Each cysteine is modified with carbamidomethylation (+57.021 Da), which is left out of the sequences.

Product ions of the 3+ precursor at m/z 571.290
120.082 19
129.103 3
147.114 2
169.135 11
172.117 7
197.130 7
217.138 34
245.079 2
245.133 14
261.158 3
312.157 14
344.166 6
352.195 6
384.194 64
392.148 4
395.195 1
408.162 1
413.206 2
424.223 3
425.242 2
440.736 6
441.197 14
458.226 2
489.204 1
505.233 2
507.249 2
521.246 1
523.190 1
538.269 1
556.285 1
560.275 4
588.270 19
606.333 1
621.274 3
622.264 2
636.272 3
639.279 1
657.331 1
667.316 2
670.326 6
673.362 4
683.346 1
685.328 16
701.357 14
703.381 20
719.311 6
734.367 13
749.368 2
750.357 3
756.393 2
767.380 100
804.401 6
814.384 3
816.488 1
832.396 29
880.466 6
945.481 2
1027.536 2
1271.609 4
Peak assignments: 147.11 y1+, 261.16 y2+, 424.22 y3+, 670.33 y5+, 767.38 y6+, 384.19 y6++, 880.47 y7+, 440.74 y7++, 1027.54 y8+, 1271.61 y10+, 734.37 y12++, 245.13 b2+, 556.29 b5+, 685.33 b6+, 832.40 b7+, 945.48 b8+, 129.10 y1-H2O+, 606.33 y5-CH4SO+, 703.38 y6-CH4SO+, 750.36 y6-NH3+, 352.20 y6-CH4SO++, 538.27 b5-H2O+, 667.32 b6-H2O+, 814.38 b7-H2O+, 217.14 a2+, 657.33 a6+, 804.40 a7+, 169.14 int PV-CO, 197.13 int PV, 245.08 int DE, 312.16 int PVD, 344.17 int PVM[+15.9949], 392.15 int DEF, 425.24 int LPVD, 441.20 int PVDE, 505.23 int DEFL, 588.27 int PVDEF, 621.27 int PVM[+15.9949]YN, 701.36 int PVDEFL, 120.08 immonium F
Suggested sequence: MLPVDEFLPVM[+15.9949]YNK
Probability: 99%
Mods: oxidation on M11; From protein: Procollagen galactosyltransferase 2 (COLGALT2, Q8IYK4); Residues: 519-532; Stretches of unproven order: M1-L2, P3-V4, V10-M11

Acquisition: The analysed material came from Homo sapiens. The protein sample was treated with trypsin for digestion. Precursor fragmentation: HCD.